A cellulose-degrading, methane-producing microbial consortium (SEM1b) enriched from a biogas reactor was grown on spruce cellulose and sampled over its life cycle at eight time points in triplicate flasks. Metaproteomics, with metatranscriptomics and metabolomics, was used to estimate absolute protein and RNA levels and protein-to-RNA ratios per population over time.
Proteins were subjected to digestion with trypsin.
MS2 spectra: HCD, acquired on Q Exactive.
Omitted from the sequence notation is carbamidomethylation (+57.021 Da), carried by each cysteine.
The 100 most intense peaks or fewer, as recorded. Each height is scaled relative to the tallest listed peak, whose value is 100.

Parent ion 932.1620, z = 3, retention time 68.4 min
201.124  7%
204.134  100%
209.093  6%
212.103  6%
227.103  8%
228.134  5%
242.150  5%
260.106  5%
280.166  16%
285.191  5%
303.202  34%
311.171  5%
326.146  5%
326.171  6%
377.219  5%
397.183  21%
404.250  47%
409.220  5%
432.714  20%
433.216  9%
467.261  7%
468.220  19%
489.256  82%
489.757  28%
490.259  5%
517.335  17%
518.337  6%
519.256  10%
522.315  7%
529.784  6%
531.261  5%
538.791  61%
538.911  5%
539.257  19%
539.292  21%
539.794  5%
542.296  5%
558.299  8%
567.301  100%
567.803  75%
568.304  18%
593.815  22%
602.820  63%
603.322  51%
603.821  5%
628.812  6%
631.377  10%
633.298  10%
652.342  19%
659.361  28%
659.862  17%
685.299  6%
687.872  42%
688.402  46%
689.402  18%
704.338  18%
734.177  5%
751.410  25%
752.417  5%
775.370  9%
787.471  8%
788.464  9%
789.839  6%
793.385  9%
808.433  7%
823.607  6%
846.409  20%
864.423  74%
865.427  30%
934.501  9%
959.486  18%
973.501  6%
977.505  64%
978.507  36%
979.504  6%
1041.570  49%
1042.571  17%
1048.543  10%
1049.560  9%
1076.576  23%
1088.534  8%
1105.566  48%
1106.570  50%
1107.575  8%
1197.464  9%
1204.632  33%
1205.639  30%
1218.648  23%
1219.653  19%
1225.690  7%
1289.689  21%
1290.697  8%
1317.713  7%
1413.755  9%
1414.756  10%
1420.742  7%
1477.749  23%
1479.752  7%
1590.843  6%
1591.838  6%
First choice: EPVPGGGGAAALVGAIGMALGNM[Oxidation]VGNLTVGK
Chance of being right: 0.98
Other possibilities: none
PTMs: oxidation on M23 | Molecular formula: C120H204N34O38S2 | Monoisotopic mass: 2793.4517 Da | Precursor error: +4.5 ppm | Explained intensity: 55% | Bonds covered: 20 of 30 | Protein: Methenyltetrahydrofolate cyclohydrolase (TEPIRE1_0602, U4QC37) | Location: 23-53 | Organism: Tepidanaerobacter acetatoxydans
Annotated peaks: 204.134 -> y2; 864.423 -> b11; 977.505 -> b12; 1106.570 -> y11 13C; 1041.570 -> y11-CH4SO; 1105.566 -> y11; 404.250 -> y4; 688.402 -> y7; 978.507 -> b12 13C; 303.202 -> y3; 1204.632 -> b15; 1205.639 -> b15 13C; 865.427 -> b11 13C; 1218.648 -> y12; 1477.749 -> y15; 1076.576 -> b13; 1289.689 -> y13; 397.183 -> int PGGGGA; 846.409 -> b11-H2O; 1219.653 -> y12 13C; 959.486 -> b12-H2O; 704.338 -> b9-H2O; 689.402 -> y7 13C; 1042.571 -> y11-CH4SO 13C; 517.335 -> y5; 633.298 -> b8-H2O; 1414.756 -> y15-CH4SO 13C; 631.377 -> y6; 1048.543 -> y10; 519.256 -> b6-H2O; 934.501 -> y9; 793.385 -> b10; 775.370 -> b10-H2O; 1413.755 -> y15-CH4SO; 787.471 -> y8; 1290.697 -> y13 13C; 227.103 -> b2; 1088.534 -> y11-NH3; 1107.575 -> y11 13C2; 1317.713 -> b16; 1225.690 -> y13-CH4SO; 201.124 -> int TV; 326.171 -> b3; 1591.838 -> y16 13C; 979.504 -> b12 13C2; 518.337 -> y5 13C; 212.103 -> int PGG; 209.093 -> b2-H2O; 1590.843 -> y16; 326.146 -> int PGGGG; 311.171 -> int VPGG; 228.134 -> int NL; 260.106 -> int GMA; 242.150 -> int GAI; 285.191 -> y3-H2O